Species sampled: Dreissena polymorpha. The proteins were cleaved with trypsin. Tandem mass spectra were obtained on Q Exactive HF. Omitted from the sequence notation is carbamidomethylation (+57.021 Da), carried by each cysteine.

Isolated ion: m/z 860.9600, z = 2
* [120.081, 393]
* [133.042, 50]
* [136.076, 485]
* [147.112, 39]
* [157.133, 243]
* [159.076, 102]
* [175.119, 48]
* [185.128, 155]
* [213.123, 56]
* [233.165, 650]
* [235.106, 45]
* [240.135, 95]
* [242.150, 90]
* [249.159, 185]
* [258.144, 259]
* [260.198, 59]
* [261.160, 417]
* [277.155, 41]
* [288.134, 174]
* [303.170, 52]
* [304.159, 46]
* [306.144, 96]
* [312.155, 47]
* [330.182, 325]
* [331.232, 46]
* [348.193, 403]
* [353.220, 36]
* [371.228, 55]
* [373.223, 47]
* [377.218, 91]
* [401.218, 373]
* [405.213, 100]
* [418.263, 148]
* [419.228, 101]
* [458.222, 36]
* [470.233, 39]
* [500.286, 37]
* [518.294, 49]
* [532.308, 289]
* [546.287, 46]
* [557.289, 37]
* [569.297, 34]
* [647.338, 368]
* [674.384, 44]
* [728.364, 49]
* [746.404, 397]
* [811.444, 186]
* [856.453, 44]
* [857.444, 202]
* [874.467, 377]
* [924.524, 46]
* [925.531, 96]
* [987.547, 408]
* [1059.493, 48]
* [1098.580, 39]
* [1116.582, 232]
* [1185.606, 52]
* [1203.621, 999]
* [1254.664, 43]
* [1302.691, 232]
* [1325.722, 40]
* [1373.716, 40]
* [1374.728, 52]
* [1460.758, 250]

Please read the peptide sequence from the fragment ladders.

The precursor, m/z 860.9600 with charge state 2+, has neutral mass 1719.905 Da.

y ladder as read from the C-terminus, with water plus a proton (19.018) as the base:
y1 147.112: +128.094 = K
y2 260.198: +113.086 = L/I
y3 331.232: +71.034 = A
y4 418.263: +87.031 = S
y5 532.308: +114.045 = N
y6 647.338: +115.030 = D
y7 746.404: +99.066 = V
y8 874.467: +128.063 = Q
y9 987.547: +113.080 = L/I
y10 1116.582: +129.035 = E
y11 1203.621: +87.039 = S
y12 1302.691: +99.070 = V
y13 1373.716: +71.025 = A
y14 1460.758: +87.042 = S
From the end of the y ladder to the whole peptide (MH+): 260.15 = tentatively F + L/I, order unknown

b ions read from the N-terminal end; the starting point is a proton (1.007):
b2 261.160: +260.153 = tentatively F + L/I, order unknown
b3 348.193: +87.033 = S
b4 419.228: +71.035 = A
b5 518.294: +99.066 = V

The steps fix [gap 260.153]SAVSELQVDNSALK, where a mass stands for residues that they leave open. L stands for leucine or isoleucine, which have the same mass.

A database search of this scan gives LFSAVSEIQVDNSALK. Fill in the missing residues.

LF weighs 260.152, for the gap of 260.153.
The peptide's calculated mass is 1719.904 Da.

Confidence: 0.99
Assigned peaks:
120.081  imm F
147.112  y1
159.076  internal SA
233.165  a2
235.106  internal FS
240.135  internal SAV-H2O
242.150  internal IQ
258.144  internal SAV
260.198  y2
261.160  b2
288.134  internal FSA-H2O
306.144  internal FSA
330.182  b3-H2O
331.232  y3
348.193  b3
401.218  b4-H2O
405.213  internal FSAV
418.263  y4
419.228  b4
458.222  internal SEIQ
500.286  b5-H2O
518.294  b5
532.308  y5
647.338  y6
746.404  y7
856.453  y8-H2O
857.444  y8-NH3
874.467  y8
987.547  y9
1098.580  y10-H2O
1116.582  y10
1185.606  y11-H2O
1203.621  y11
1302.691  y12
1373.716  y13
1374.728  y13 13C
1460.758  y14
Likely also present: AIYICDGSQDEATEVIHKLEER (3+), giving y1 175.119, b2 185.128, y2 304.159, y4 546.287, y5 674.384, y6 811.444, y7 924.524